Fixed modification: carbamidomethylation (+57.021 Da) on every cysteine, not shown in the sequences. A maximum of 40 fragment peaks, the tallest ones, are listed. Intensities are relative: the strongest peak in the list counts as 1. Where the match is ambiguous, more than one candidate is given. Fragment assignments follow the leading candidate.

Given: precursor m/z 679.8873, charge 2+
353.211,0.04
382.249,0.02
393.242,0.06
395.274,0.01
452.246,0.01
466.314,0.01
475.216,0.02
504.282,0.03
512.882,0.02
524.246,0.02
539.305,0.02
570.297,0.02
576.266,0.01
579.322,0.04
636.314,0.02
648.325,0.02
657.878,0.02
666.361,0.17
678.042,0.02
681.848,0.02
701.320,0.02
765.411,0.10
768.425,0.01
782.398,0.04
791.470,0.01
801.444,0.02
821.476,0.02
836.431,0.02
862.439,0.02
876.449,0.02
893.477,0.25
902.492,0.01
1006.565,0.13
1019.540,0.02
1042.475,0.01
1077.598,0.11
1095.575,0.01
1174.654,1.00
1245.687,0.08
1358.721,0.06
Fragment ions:
579.322: y(5)
765.411: y(7) +VS
893.477: y(8) +Q
1006.565: y(9) +I
1077.598: y(10) +A
539.305: y(10)++
1174.654: y(11) +P
1245.687: y(12) +A
648.325: y(6)-H2O
876.449: y(8)-NH3
1095.575: b(11)-H2O
Peptide call: LAPAIQVSADFVK
Posterior probability: 99%
Could also be: none close
Modifications: none; Calculated monoisotopic mass: 1357.7606 Da; Mass error: -0.4 ppm; Cleavages seen: 7 of 12; Precursor neutral mass: 1357.760 Da; Order not shown by the fragments: V7-S8, A9-K13

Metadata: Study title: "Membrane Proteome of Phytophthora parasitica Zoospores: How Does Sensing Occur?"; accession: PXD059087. The sample was sourced from Phytophthora nicotianae. For digestion, trypsin was used. The experiment used timsTOF Pro as its mass spectrometer.